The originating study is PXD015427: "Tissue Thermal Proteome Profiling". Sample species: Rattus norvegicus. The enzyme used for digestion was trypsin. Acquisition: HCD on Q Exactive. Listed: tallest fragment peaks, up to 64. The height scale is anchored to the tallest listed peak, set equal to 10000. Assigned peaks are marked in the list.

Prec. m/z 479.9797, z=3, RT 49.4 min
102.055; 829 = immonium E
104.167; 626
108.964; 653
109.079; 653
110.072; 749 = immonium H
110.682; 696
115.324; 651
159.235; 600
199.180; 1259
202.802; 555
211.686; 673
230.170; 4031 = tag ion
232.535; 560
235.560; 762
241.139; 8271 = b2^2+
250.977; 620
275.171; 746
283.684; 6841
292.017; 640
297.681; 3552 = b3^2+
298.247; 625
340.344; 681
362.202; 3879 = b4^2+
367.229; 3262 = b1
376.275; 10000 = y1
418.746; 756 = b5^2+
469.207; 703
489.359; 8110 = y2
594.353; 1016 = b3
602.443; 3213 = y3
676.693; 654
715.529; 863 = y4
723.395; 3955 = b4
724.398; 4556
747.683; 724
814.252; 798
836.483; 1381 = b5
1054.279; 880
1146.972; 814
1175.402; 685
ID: [TMT6plex]-HNLELLIK[TMT6plex]
Match probability: 99%
Not ruled out: -
Formula: C61[13C]8H118N14[15N]2O16; Calculated mass: 1436.9121 Da; Bonds covered: 7 of 7; Neutral mass: 1436.917 Da